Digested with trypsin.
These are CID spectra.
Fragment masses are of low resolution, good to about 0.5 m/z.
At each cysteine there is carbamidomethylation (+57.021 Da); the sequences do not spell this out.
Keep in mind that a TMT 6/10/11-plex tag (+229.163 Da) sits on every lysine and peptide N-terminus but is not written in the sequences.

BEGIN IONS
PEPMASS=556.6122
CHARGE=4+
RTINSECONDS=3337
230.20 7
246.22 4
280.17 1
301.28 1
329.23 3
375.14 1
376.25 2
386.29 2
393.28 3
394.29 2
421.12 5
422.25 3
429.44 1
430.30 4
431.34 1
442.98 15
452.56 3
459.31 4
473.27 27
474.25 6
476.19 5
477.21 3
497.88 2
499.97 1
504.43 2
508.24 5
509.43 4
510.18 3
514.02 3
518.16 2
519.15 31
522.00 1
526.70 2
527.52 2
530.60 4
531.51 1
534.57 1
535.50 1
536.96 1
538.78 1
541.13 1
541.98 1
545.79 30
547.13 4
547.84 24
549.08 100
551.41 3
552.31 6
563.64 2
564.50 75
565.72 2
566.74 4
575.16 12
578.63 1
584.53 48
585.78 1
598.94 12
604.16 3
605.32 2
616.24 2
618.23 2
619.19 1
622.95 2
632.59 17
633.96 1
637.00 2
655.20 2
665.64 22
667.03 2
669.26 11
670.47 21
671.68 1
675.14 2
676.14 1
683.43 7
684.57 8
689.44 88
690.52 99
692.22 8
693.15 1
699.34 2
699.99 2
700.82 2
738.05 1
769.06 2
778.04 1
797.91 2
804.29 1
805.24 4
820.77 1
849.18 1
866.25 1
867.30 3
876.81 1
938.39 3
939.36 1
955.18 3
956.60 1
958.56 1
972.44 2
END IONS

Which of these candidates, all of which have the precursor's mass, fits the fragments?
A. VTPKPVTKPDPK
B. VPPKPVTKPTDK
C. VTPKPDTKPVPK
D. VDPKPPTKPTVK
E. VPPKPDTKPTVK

Which one? C, VTPKPDTKPVPK. Series b and y, matched ions: 17 for A, 9 for B, 20 for C, 10 for D and 7 for E.

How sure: confident, 98%
Identified fragments: 329.23 (b1) | 430.30 (b2) | 431.34 (b2 isotope) | 442.98 (b4++) | 473.27 (y2) | 474.25 (y2 isotope) | 519.15 (b8+++) | 549.08 (b6++) | 564.50 (y6++) | 584.53 (b10+++) | 598.94 (y10+++) | 632.59 (y11+++) | 669.26 (y4) | 670.47 (y8++)